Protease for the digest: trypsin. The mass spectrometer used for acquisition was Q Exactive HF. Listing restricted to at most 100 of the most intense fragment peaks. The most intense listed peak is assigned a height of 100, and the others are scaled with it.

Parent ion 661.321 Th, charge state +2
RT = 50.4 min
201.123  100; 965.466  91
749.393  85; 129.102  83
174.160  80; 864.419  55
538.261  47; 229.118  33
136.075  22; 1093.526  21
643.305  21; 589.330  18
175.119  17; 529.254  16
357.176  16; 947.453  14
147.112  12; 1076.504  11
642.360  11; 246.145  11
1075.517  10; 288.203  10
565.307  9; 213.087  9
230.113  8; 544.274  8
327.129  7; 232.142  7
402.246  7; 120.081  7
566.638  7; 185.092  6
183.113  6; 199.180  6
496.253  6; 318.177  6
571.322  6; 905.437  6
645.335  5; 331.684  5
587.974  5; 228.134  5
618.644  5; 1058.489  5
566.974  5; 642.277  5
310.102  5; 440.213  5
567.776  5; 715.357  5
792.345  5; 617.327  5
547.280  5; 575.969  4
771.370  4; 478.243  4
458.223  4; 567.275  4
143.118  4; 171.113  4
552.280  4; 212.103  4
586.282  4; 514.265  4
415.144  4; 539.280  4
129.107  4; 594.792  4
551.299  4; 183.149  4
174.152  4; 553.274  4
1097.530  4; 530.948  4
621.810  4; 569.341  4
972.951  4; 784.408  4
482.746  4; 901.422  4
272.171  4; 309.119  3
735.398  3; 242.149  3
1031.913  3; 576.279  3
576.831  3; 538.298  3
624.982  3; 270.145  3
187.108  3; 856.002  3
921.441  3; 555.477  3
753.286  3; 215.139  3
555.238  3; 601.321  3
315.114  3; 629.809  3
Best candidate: DLQTDSPYNLR
P(correct): 99%
PTMs: none
Elemental formula: C56H88N16O21
Monoisotopic mass: 1320.6310 Da
Share of listed intensity explained: 53%
Bonds covered: 9 of 10
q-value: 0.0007
From protein: Endolytic murein transglycosylase (mltG, A0AAP4AMN5)
Protein positions: 323-333
Measured neutral mass: 1320.627 Da
Peak identities: y1 (175.119); y2 (288.203); y3 (402.246); y4 (565.307); y5++ (331.684); y6 (749.393); y7 (864.419); y8 (965.466); y9 (1093.526); b2 (229.118); b3 (357.176); b4 (458.223); y5-NH3 (645.335); y8-H2O (947.453); y9-H2O (1075.517); y9-NH3 (1076.504); y9-H2O++ (538.261); b4-H2O (440.213); b5-H2O (555.238); b6-H2O (642.277); a2 (201.123); internal-SP (185.092); internal-QT-H2O (212.103); internal-NL (228.134); internal-QT (230.113); internal-LQ (242.149); imm(Y) (136.075)